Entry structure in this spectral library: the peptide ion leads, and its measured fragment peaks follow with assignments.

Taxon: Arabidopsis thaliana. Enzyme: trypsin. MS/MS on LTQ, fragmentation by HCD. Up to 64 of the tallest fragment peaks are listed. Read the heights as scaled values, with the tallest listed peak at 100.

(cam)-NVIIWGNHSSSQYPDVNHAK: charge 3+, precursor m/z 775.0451
m/z:120.081, height:9;
m/z:127.050, height:18;
m/z:129.102, height:10, ann:y1-H2O;
m/z:130.086, height:4, ann:y1-NH3;
m/z:136.075, height:22, ann:immonium Y;
m/z:144.076, height:23, ann:a1;
m/z:147.112, height:9, ann:y1;
m/z:159.091, height:11, ann:immonium W;
m/z:172.071, height:23, ann:b1;
m/z:175.119, height:9;
m/z:184.108, height:6;
m/z:200.138, height:7, ann:y2-H2O;
m/z:226.118, height:7;
m/z:228.135, height:9;
m/z:237.123, height:6;
m/z:243.145, height:100, ann:a2;
m/z:244.170, height:10;
m/z:248.159, height:8;
m/z:254.113, height:9, ann:b2-NH3;
m/z:268.093, height:9;
m/z:271.140, height:67, ann:b2;
m/z:286.103, height:23;
m/z:298.175, height:8;
m/z:304.113, height:5;
m/z:355.207, height:8, ann:y3;
m/z:361.241, height:6;
m/z:367.196, height:5, ann:b3-NH3;
m/z:384.224, height:19, ann:b3;
m/z:390.702, height:7, ann:y7²⁺;
m/z:401.143, height:7;
m/z:462.290, height:8;
m/z:469.249, height:7, ann:y4;
m/z:568.318, height:12, ann:y5;
m/z:665.835, height:9;
m/z:735.340, height:5, ann:y13²⁺;
m/z:756.296, height:6;
m/z:763.363, height:5, ann:y7-NH3;
m/z:780.399, height:38, ann:y7;
m/z:803.377, height:9;
m/z:820.871, height:12, ann:y15²⁺;
m/z:850.492, height:16;
m/z:904.909, height:7, ann:y16-H2O²⁺;
m/z:905.408, height:9, ann:y16-NH3²⁺;
m/z:905.894, height:7;
m/z:913.912, height:26, ann:y16²⁺;
m/z:927.442, height:6;
m/z:933.513, height:6;
m/z:943.453, height:8, ann:y8;
m/z:961.936, height:7, ann:y17-NH3²⁺;
m/z:970.450, height:15, ann:y17²⁺;
m/z:997.512, height:12;
m/z:1018.477, height:10, ann:y18-NH3²⁺;
m/z:1020.558, height:16;
m/z:1026.997, height:34, ann:y18²⁺;
m/z:1062.511, height:7;
m/z:1084.558, height:27;
m/z:1133.553, height:10;
m/z:1158.532, height:5;
m/z:1220.549, height:5;
m/z:1245.585, height:10, ann:y11;
m/z:1246.571, height:5;
m/z:1247.615, height:11;
m/z:1273.585, height:6;
m/z:1332.600, height:7, ann:y12
Confidence in the match: very likely